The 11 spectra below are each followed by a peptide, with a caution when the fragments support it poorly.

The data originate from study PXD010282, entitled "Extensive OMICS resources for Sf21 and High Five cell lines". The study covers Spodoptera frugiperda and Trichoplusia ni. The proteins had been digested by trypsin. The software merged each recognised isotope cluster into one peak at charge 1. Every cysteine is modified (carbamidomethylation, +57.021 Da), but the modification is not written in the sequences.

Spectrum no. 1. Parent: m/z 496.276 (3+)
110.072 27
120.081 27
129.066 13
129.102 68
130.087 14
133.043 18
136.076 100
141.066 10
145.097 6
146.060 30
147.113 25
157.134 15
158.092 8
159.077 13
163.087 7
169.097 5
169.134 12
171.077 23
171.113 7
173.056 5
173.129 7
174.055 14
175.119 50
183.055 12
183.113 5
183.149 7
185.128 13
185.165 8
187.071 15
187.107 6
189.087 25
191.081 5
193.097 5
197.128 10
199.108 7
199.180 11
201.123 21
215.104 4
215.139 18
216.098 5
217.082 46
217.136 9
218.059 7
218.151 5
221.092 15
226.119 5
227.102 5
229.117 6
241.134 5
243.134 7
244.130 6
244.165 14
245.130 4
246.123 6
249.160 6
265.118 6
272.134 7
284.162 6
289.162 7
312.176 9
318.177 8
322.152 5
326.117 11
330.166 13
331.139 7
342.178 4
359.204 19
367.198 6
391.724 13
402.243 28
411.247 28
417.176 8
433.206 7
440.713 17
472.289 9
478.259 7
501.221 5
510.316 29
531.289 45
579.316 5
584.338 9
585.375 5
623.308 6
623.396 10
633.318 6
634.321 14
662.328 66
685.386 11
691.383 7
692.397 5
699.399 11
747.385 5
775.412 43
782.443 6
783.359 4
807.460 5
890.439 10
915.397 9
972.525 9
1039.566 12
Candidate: YGVKPEW[Trp->Kynurenin]LVVHR
Confidence: 0.85
Could also be: other, 0.15
Modifications: oxidation to kynurenine on W7
Chemical formula: C70H107N19O17
Monoisotopic mass: 1485.8092 Da
Backbone bonds with an ion: 8 of 11
Identified fragments: 175.119 (y1 +R), 312.176 (y2 +H), 411.247 (y3 +V), 510.316 (y4 +V), 623.396 (y5 +L), 1039.566 (y8 +PEW[Trp->Kynurenin]), 584.338 (y9(2+) +K), 221.092 (b2 +YG), 158.092 (y1-NH3), 579.316 (b10-H2O(2+)), 193.097 (a2), 417.176 (internal-PEW[Trp->Kynurenin]), 433.206 (internal-EW[Trp->Kynurenin]L), 110.072 (imm(H)), 136.076 (imm(Y))

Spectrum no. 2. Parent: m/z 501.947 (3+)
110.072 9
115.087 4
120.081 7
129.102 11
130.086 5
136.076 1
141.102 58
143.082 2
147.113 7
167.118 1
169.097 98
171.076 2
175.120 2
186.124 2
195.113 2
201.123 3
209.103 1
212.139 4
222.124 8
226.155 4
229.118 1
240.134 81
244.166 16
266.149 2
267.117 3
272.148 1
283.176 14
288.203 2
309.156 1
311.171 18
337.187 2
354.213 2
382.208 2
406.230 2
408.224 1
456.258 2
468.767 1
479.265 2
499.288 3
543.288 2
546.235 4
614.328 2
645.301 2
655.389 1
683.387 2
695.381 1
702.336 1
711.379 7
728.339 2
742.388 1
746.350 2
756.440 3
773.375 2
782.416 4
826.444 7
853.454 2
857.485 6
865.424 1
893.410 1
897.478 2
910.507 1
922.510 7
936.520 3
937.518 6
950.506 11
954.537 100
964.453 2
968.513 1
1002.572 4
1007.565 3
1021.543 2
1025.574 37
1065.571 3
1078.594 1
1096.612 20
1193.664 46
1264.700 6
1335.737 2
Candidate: APAAPAAPTTRPSAPK
Confidence: 0.99
Could also be: none found
Modifications: none
Chemical formula: C66H110N20O20
Monoisotopic mass: 1502.8205 Da
Backbone bonds with an ion: 12 of 15
Identified fragments: 147.113 (y1 +K), 244.166 (y2 +P), 499.288 (y5 +PSA), 655.389 (y6 +R), 756.440 (y7 +T), 857.485 (y8 +T), 954.537 (y9 +P), 1025.574 (y10 +A), 1096.612 (y11 +A), 1193.664 (y12 +P), 1264.700 (y13 +A), 1335.737 (y14 +A), 169.097 (b2 +AP), 240.134 (b3 +A), 311.171 (b4 +A), 408.224 (b5 +P), 479.265 (b6 +A), 129.102 (y1-H2O), 130.086 (y1-NH3), 226.155 (y2-H2O), 936.520 (y9-H2O), 937.518 (y9-NH3), 468.767 (y9-H2O(2+)), 1007.565 (y10-H2O), 1078.594 (y11-H2O), 222.124 (b3-H2O), 543.288 (b12-NH3(2+)), 141.102 (a2), 212.139 (a3), 283.176 (a4), 115.087 (internal-AA-CO), 143.082 (internal-AA), 337.187 (internal-PAAP), 456.258 (internal-PTTR)

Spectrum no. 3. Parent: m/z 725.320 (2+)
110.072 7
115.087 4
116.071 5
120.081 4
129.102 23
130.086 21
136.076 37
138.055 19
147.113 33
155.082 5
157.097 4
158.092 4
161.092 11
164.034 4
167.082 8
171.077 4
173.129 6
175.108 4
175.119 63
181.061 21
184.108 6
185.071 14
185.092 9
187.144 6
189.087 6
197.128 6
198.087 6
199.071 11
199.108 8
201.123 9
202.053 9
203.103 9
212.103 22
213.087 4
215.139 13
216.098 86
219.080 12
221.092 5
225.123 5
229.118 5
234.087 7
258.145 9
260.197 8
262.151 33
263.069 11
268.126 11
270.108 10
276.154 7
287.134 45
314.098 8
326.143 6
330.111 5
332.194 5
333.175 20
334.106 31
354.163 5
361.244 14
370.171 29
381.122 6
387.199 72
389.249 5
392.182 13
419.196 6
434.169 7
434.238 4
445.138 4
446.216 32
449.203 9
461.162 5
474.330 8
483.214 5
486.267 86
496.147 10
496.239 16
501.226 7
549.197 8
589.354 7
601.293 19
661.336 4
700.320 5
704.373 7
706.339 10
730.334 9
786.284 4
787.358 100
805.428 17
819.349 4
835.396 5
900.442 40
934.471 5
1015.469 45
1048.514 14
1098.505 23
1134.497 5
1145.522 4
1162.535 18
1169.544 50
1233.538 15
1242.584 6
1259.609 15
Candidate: SQAM[Oxidation]DIGEDVPDR via the M+1 peak
Confidence: 0.99
Could also be: none found
Modifications: oxidation on M4
Chemical formula: C57H93N17O25S
Monoisotopic mass: 1447.6249 Da
Backbone bonds with an ion: 10 of 12
Identified fragments: 175.119 (y1 +R), 387.199 (y3 +PD), 486.267 (y4 +V), 601.293 (y5 +D), 730.334 (y6 +E), 787.358 (y7 +G), 900.442 (y8 +I), 1015.469 (y9 +D), 1233.538 (y11 +AM[Oxidation]), 216.098 (b2 +SQ), 287.134 (b3 +A), 434.169 (b4 +M[Oxidation]), 549.197 (b5 +D), 158.092 (y1-NH3), 370.171 (y3-NH3), 1098.505 (y10-CH4SO), 1169.544 (y11-CH4SO), 198.087 (b2-H2O), 199.071 (b2-NH3), 270.108 (b3-NH3), 185.092 (internal-PD-CO), 197.128 (internal-VP), 201.123 (internal-DI-CO), 213.087 (internal-PD), 219.080 (internal-AM[Oxidation]), 229.118 (internal-DI), 263.069 (internal-M[Oxidation]D), 334.106 (internal-AM[Oxidation]D)

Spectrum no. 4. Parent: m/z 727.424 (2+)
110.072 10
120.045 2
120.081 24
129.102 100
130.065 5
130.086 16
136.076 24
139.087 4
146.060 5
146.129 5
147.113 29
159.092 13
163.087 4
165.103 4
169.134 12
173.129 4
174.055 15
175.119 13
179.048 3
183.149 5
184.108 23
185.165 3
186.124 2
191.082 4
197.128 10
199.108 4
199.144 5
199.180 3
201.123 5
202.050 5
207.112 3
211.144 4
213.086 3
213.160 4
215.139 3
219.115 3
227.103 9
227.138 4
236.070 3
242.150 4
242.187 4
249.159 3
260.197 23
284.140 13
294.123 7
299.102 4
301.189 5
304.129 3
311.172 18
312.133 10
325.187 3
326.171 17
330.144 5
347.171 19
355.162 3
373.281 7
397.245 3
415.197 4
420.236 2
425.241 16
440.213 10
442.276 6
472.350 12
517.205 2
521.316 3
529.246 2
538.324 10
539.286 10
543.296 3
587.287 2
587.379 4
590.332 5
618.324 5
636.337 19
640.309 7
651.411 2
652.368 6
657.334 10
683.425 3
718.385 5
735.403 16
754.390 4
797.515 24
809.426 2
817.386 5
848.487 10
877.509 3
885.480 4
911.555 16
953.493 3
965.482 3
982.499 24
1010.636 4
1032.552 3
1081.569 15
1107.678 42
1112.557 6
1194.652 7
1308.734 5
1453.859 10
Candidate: KW[Dioxidation]PVNPLDVIIK
Confidence: 0.90
Could also be: none found
Modifications: dioxidation on W2
Chemical formula: C69H112N16O18
Monoisotopic mass: 1452.8341 Da
Backbone bonds with an ion: 9 of 11
Identified fragments: 147.113 (y1 +K), 260.197 (y2 +I), 373.281 (y3 +I), 472.350 (y4 +V), 587.379 (y5 +D), 797.515 (y7 +PL), 911.555 (y8 +N), 1107.678 (y10 +PV), 347.171 (b2 +KW[Dioxidation]), 543.296 (b4 +PV), 657.334 (b5 +N), 754.390 (b6 +P), 982.499 (b8 +LD), 1081.569 (b9 +V), 1194.652 (b10 +I), 129.102 (y1-H2O), 130.086 (y1-NH3), 242.187 (y2-H2O), 330.144 (b2-NH3), 640.309 (b5-NH3), 965.482 (b8-NH3), 311.172 (internal-PVN), 325.187 (internal-NPL), 326.171 (internal-PLD), 415.197 (internal-W[Dioxidation]PV), 425.241 (internal-PLDV), 440.213 (internal-NPLD), 538.324 (internal-PLDVI), 636.337 (internal-PVNPLD), 651.411 (internal-PLDVII), 159.092 (imm(W))

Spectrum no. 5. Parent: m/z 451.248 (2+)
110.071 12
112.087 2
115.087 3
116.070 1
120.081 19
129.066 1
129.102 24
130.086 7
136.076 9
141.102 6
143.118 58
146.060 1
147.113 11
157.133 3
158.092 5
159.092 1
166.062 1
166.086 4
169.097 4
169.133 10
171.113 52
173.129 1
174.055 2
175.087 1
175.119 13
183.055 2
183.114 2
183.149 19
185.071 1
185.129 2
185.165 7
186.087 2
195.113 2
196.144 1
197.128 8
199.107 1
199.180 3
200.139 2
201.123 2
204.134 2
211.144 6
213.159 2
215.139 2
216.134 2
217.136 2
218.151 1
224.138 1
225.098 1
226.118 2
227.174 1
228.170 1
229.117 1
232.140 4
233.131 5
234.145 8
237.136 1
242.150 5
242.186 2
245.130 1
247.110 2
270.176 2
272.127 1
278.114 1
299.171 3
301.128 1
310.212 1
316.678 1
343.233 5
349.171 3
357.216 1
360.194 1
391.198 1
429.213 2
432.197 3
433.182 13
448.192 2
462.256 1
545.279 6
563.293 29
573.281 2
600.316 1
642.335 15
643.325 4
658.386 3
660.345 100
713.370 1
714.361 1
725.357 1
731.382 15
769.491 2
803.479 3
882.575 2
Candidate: GLAPLW[Dioxidation]GR
Confidence: 0.75
Could also be: GIAPLW[Dioxidation]GR, 0.10
The sequence fits with Ile and with Leu.
Identified fragments, assuming the first: 175.119 (y1 +R), 232.140 (y2 +G), 563.293 (y4 +LW[Dioxidation]), 660.345 (y5 +P), 731.382 (y6 +A), 171.113 (b2 +GL), 242.150 (b3 +A), 158.092 (y1-NH3), 432.197 (y3-H2O), 433.182 (y3-NH3), 545.279 (y4-H2O), 643.325 (y5-NH3), 714.361 (y6-NH3), 224.138 (b3-H2O), 143.118 (a2), 141.102 (internal-AP-CO), 157.133 (internal-LA-CO), 169.097 (internal-AP), 183.149 (internal-PL-CO), 185.129 (internal-LA), 211.144 (internal-PL), 429.213 (internal-PLW[Dioxidation]), 112.087 (imm(R-NH3)), 159.092 (imm(W))

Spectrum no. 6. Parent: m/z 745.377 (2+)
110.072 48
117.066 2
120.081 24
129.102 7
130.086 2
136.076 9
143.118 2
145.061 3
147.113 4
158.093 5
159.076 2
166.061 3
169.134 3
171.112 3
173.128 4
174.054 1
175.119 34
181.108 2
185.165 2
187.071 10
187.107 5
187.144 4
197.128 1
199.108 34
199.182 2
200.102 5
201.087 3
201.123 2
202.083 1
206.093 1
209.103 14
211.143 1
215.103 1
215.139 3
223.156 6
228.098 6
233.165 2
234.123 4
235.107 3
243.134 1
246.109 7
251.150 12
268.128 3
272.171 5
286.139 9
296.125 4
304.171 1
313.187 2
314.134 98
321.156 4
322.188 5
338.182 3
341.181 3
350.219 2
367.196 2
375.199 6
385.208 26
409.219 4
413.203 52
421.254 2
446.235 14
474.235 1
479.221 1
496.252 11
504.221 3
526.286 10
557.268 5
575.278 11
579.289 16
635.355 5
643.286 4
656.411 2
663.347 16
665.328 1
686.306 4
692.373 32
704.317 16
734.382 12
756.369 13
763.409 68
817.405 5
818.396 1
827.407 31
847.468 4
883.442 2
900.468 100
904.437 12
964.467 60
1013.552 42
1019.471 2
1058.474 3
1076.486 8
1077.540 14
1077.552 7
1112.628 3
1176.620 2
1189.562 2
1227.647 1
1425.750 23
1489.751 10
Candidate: [Formyl]-VADVLHALM[Oxidation]SAYR
Confidence: 0.90
Could also be: none found
Modifications: formylation on the N-terminus and oxidation on M9
Chemical formula: C65H104N18O20S
Monoisotopic mass: 1488.7395 Da
Backbone bonds with an ion: 11 of 12
Identified fragments: 175.119 (y1 +R), 338.182 (y2 +Y), 409.219 (y3 +A), 496.252 (y4 +S), 643.286 (y5 +M[Oxidation]), 756.369 (y6 +L), 827.407 (y7 +A), 964.467 (y8 +H), 1077.552 (y9 +L), 1176.620 (y10 +V), 199.108 (b2 +[Formyl]-VA), 314.134 (b3 +D), 413.203 (b4 +V), 526.286 (b5 +L), 663.347 (b6 +H), 734.382 (b7 +A), 847.468 (b8 +L), 158.093 (y1-NH3), 321.156 (y2-NH3), 479.221 (y4-NH3), 579.289 (y5-CH4SO), 692.373 (y6-CH4SO), 763.409 (y7-CH4SO), 900.468 (y8-CH4SO), 1013.552 (y9-CH4SO), 1112.628 (y10-CH4SO), 1227.647 (y11-CH4SO), 296.125 (b3-H2O), 171.112 (a2), 286.139 (a3), 385.208 (a4), 635.355 (a6), 1489.751 (parent), 159.076 (internal-SA), 181.108 (internal-HA-CO), 187.071 (internal-AD), 187.107 (internal-DV-CO), 209.103 (internal-HA), 215.103 (internal-DV), 223.156 (internal-LH-CO), 235.107 (internal-AY), 251.150 (internal-LH), 322.188 (internal-LHA), 350.219 (internal-VLH), 421.254 (internal-VLHA), 110.072 (imm(H)), 136.076 (imm(Y))

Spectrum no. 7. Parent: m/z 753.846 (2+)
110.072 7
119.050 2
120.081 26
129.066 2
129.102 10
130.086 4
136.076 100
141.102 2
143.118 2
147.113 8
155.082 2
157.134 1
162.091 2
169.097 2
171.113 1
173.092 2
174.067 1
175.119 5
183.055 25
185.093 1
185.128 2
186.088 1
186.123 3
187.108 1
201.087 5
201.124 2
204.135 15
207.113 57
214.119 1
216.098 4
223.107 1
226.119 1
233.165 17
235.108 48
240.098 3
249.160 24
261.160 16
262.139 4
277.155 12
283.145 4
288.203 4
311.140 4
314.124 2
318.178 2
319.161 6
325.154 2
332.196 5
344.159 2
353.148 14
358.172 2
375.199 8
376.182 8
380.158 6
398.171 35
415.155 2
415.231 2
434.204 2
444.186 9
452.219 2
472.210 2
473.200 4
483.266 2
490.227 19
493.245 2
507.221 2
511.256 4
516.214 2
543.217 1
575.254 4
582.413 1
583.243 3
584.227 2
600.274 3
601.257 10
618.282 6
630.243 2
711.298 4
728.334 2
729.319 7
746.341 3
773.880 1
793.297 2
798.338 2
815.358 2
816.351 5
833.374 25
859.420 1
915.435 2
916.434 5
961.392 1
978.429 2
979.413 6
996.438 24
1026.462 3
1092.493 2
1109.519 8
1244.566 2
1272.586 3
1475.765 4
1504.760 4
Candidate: SFYLYSQQNGN[Deamidated]GK
Confidence: 0.90
Could also be: SFYLYSQQN[Deamidated]GNGK, 0.10
Too few site-determining ions to place the modification firmly.
Modifications: deamidation on N11
Chemical formula: C67H95N17O23
Monoisotopic mass: 1505.6787 Da
Backbone bonds with an ion: 11 of 12
Identified fragments, assuming the first: 147.113 (y1 +K), 204.135 (y2 +G), 319.161 (y3 +N[Deamidated]), 376.182 (y4 +G), 490.227 (y5 +N), 618.282 (y6 +Q), 746.341 (y7 +Q), 833.374 (y8 +S), 996.438 (y9 +Y), 1109.519 (y10 +L), 1272.586 (y11 +Y), 235.108 (b2 +SF), 398.171 (b3 +Y), 511.256 (b4 +L), 129.102 (y1-H2O), 130.086 (y1-NH3), 186.123 (y2-H2O), 187.108 (y2-NH3), 358.172 (y4-H2O), 473.200 (y5-NH3), 601.257 (y6-NH3), 729.319 (y7-NH3), 815.358 (y8-H2O), 816.351 (y8-NH3), 978.429 (y9-H2O), 979.413 (y9-NH3), 1092.493 (y10-NH3), 380.158 (b3-H2O), 493.245 (b4-H2O), 207.113 (a2), 216.098 (internal-SQ), 249.160 (internal-YL-CO), 277.155 (internal-YL), 283.145 (internal-FY-CO), 311.140 (internal-FY), 344.159 (internal-SQQ), 415.155 (internal-QNGN[Deamidated]), 507.221 (internal-YSQQ), 120.081 (imm(F)), 136.076 (imm(Y))

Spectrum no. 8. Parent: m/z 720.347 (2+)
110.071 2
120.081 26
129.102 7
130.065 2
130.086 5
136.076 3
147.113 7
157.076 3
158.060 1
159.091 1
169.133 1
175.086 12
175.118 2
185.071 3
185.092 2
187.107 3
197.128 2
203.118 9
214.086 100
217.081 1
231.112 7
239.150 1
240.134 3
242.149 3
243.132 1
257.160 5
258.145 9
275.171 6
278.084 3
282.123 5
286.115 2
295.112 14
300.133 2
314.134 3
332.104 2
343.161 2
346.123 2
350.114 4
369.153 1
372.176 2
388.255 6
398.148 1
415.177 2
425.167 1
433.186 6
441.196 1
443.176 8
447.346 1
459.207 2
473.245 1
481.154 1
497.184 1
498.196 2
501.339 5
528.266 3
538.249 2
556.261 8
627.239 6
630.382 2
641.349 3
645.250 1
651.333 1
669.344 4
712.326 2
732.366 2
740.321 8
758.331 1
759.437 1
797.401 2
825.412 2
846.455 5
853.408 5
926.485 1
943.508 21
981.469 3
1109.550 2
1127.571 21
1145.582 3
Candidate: FM[Oxidation]W[Oxidation]PSEELLQK
Confidence: 0.90
Could also be: none found
Modifications: oxidation on M2 and oxidation on W3
Chemical formula: C66H98N14O20S
Monoisotopic mass: 1438.6803 Da
Backbone bonds with an ion: 8 of 10
Identified fragments: 147.113 (y1 +K), 275.171 (y2 +Q), 388.255 (y3 +L), 501.339 (y4 +L), 630.382 (y5 +E), 846.455 (y7 +SE), 943.508 (y8 +P), 1145.582 (y9 +W[Oxidation]), 295.112 (b2 +FM[Oxidation]), 497.184 (b3 +W[Oxidation]), 129.102 (y1-H2O), 130.086 (y1-NH3), 257.160 (y2-H2O), 258.145 (y2-NH3), 926.485 (y8-NH3), 1127.571 (y9-H2O), 231.112 (b2-CH4SO), 433.186 (b3-CH4SO), 314.134 (internal-PSE), 346.123 (internal-SEE), 372.176 (internal-EEL), 443.176 (internal-PSEE), 459.207 (internal-SEEL), 556.261 (internal-PSEEL), 669.344 (internal-PSEELL), 120.081 (imm(F)), 159.091 (imm(W))

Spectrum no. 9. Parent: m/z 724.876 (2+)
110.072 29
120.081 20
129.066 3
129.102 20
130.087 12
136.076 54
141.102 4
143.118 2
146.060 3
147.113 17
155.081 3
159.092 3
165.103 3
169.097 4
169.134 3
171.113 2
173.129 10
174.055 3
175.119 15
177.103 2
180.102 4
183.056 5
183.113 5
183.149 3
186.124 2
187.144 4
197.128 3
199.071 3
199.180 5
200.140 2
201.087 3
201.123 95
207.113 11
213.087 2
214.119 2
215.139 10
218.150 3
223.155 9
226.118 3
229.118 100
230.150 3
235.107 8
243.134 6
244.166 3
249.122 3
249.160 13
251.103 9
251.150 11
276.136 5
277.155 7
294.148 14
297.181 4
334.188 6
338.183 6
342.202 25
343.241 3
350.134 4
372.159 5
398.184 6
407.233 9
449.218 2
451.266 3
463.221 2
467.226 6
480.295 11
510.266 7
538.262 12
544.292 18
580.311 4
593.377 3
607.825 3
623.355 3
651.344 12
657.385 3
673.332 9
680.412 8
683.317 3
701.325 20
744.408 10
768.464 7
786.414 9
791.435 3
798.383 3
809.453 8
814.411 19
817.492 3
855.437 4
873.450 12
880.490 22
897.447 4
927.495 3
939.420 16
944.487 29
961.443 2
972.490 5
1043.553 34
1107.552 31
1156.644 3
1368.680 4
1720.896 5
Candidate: DLIYAESLHIM[Oxidation]K
Confidence: 0.99
Could also be: none found
Modifications: oxidation on M11
Chemical formula: C65H105N15O20S
Monoisotopic mass: 1447.7381 Da
Backbone bonds with an ion: 9 of 11
Identified fragments: 147.113 (y1 +K), 294.148 (y2 +M[Oxidation]), 407.233 (y3 +I), 544.292 (y4 +H), 744.408 (y6 +SL), 873.450 (y7 +E), 944.487 (y8 +A), 1107.552 (y9 +Y), 229.118 (b2 +DL), 342.202 (b3 +I), 129.102 (y1-H2O), 130.087 (y1-NH3), 230.150 (y2-CH4SO), 276.136 (y2-H2O), 480.295 (y4-CH4SO), 593.377 (y5-CH4SO), 680.412 (y6-CH4SO), 809.453 (y7-CH4SO), 855.437 (y7-H2O), 880.490 (y8-CH4SO), 1043.553 (y9-CH4SO), 1156.644 (y10-CH4SO), 201.123 (a2), 201.087 (internal-AE), 207.113 (internal-YA-CO), 223.155 (internal-LH-CO), 235.107 (internal-YA), 249.160 (internal-IY-CO), 251.150 (internal-LH), 277.155 (internal-IY), 338.183 (internal-SLH), 398.184 (internal-HIM[Oxidation]), 451.266 (internal-SLHI), 467.226 (internal-ESLH), 110.072 (imm(H)), 136.076 (imm(Y))

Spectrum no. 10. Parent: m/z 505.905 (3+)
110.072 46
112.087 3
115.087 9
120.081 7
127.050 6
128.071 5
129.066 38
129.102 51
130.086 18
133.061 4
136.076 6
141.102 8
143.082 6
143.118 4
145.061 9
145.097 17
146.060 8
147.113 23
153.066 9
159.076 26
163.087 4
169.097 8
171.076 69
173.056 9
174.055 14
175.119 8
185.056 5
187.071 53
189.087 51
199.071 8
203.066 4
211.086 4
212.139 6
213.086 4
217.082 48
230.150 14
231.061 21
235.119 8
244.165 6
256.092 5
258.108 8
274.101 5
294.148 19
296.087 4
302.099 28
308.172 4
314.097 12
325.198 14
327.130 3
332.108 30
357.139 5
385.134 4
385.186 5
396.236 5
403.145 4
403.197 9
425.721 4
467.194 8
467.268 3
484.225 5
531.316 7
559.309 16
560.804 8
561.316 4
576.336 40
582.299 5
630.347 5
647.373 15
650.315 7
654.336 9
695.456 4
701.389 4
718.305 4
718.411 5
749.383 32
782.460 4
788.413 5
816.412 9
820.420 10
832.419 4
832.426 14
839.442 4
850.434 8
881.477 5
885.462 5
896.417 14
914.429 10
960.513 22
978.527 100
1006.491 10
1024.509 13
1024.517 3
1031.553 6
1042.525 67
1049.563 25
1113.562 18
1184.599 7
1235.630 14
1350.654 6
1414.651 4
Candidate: TDDAAPARPHW[Trp->Kynurenin]M[Oxidation]K
Confidence: 0.90
Could also be: none found
Modifications: oxidation to kynurenine on W11 and oxidation on M12
Chemical formula: C64H98N20O21S
Monoisotopic mass: 1514.6936 Da
Backbone bonds with an ion: 8 of 12
Protein's organism: Spodoptera frugiperda
Identified fragments: 147.113 (y1 +K), 294.148 (y2 +M[Oxidation]), 484.225 (y3 +W[Trp->Kynurenin]), 1042.525 (y8), 1113.562 (y9 +A), 1184.599 (y10 +A), 650.315 (y11(2+) +D), 1414.651 (y12 +D), 217.082 (b2 +TD), 332.108 (b3 +D), 403.145 (b4 +A), 129.102 (y1-H2O), 130.086 (y1-NH3), 230.150 (y2-CH4SO), 467.194 (y3-NH3), 654.336 (y5-CH4SO), 881.477 (y7-CH4SO), 978.527 (y8-CH4SO), 1049.563 (y9-CH4SO), 1235.630 (y11-CH4SO), 1350.654 (y12-CH4SO), 199.071 (b2-H2O), 314.097 (b3-H2O), 385.134 (b4-H2O), 189.087 (a2), 258.108 (internal-DAA), 302.099 (internal-DDA), 325.198 (internal-PAR), 396.236 (internal-APAR), 559.309 (internal-PARPH), 749.383 (internal-PARPHW[Trp->Kynurenin]), 110.072 (imm(H)), 112.087 (imm(R-NH3))

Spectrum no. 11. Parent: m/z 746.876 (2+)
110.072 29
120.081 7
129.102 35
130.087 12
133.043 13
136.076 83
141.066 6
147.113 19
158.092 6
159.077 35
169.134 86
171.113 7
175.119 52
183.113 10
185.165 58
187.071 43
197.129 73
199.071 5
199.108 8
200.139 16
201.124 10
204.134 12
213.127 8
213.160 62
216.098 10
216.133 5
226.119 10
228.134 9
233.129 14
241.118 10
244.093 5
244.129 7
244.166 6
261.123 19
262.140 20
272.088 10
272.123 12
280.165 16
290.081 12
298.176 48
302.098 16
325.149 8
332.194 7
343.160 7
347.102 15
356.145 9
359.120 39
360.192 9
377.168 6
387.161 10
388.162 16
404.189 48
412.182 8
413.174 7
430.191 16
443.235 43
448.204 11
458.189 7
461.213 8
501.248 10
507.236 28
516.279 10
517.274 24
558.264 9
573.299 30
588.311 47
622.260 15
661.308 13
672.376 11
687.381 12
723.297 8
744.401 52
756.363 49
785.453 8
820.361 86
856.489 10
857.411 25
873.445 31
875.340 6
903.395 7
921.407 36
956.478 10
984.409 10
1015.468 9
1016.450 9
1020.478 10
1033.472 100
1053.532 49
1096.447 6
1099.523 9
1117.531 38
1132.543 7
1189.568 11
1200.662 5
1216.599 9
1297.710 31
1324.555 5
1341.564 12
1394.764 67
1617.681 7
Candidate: LVYPVTPTN[Deamidated]GM[Oxidation]QR
Confidence: 0.99
Could also be: none found
Modifications: deamidation on N9 and oxidation on M11
Chemical formula: C65H105N17O21S
Monoisotopic mass: 1491.7392 Da
Backbone bonds with an ion: 8 of 12
Identified fragments: 175.119 (y1 +R), 507.236 (y4 +GM[Oxidation]Q), 622.260 (y5 +N[Deamidated]), 820.361 (y7 +PT), 921.407 (y8 +T), 461.213 (y8(2+)), 1020.478 (y9 +V), 1117.531 (y10 +P), 213.160 (b2 +LV), 158.092 (y1-NH3), 443.235 (y4-CH4SO), 558.264 (y5-CH4SO), 756.363 (y7-CH4SO), 857.411 (y8-CH4SO), 903.395 (y8-H2O), 956.478 (y9-CH4SO), 1053.532 (y10-CH4SO), 1099.523 (y10-H2O), 1216.599 (y11-CH4SO), 185.165 (a2), 280.165 (internal-PVT-H2O), 298.176 (internal-PVT), 360.192 (internal-VYP), 136.076 (imm(Y))